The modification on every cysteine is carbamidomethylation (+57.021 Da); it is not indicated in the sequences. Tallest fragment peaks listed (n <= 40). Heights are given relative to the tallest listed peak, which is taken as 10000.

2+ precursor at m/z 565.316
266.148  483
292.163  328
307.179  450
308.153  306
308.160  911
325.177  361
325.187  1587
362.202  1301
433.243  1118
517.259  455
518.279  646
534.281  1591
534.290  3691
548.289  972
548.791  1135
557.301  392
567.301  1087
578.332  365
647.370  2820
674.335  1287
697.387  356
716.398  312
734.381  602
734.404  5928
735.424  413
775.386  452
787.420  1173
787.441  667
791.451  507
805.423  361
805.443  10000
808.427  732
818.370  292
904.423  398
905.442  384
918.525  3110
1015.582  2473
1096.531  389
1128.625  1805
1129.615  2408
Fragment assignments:
mz,ion
362.202,y3+ +SQK
433.243,y4+ +A
534.290,y5+ +T
647.370,y6+ +I
734.404,y7+ +S
805.443,y8+ +A
918.525,y9+ +I
1015.582,y10+ +P
325.187,b3+ +NPI
697.387,b7+
517.259,y5-NH3+
716.398,y7-H2O+
787.441,y8-H2O+
307.179,b3-H2O+
308.160,b3-NH3+
578.332,b6-H2O+
1129.615,precursor+
ID: NPIASITASQK, probability 99%
Elemental formula: C48H84N14O17
Theoretical neutral mass: 1128.6139 Da
Matched intensity: 70%
Backbone bonds with an ion: 8 of 10
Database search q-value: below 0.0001
Measured neutral mass: 1128.617 Da
Order not shown by the fragments: S9-K11

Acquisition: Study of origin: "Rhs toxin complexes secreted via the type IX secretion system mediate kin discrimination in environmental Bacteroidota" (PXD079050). This sample is of Chryseobacterium nematophagum origin. Experimental condition: material: culture supernatant (secreted proteins); genotype: wild type; time: overnight culture; extract: TCA precipitation. The sample was digested using trypsin. The spectra were recorded on timsTOF HT.